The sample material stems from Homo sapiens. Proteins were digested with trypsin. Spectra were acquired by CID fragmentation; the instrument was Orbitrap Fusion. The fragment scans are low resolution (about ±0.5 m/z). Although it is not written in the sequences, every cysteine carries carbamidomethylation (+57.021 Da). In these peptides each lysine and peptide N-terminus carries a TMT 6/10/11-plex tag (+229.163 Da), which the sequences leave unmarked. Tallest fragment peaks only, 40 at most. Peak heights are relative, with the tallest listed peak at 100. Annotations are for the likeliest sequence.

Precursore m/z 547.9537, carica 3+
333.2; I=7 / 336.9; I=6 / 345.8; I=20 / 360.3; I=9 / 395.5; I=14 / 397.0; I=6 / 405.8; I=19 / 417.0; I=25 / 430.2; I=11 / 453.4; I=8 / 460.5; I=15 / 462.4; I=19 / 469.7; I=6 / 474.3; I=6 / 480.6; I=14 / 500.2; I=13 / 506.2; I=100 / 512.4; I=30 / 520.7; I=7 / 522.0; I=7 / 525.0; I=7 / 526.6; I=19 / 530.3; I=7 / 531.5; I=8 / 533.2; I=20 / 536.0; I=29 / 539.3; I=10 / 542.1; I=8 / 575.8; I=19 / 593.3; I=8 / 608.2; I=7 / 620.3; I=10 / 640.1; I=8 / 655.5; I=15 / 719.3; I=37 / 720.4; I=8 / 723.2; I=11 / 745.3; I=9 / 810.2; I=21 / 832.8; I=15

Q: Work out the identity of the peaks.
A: 333.2 y(3), 405.8 y(7) 2+, 417.0 b(6) 2+, 460.5 b(7) 2+, 462.4 y(8) 2+, 542.1 prec-H2O 3+, 608.2 y(5), 620.3 b(4), 655.5 b(10) 2+, 719.3 b(5), 720.4 b(5) 13C, 723.2 y(6), 810.2 y(7)

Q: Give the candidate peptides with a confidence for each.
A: {"FVSGVLSDQM(ox)SAR": "99%"}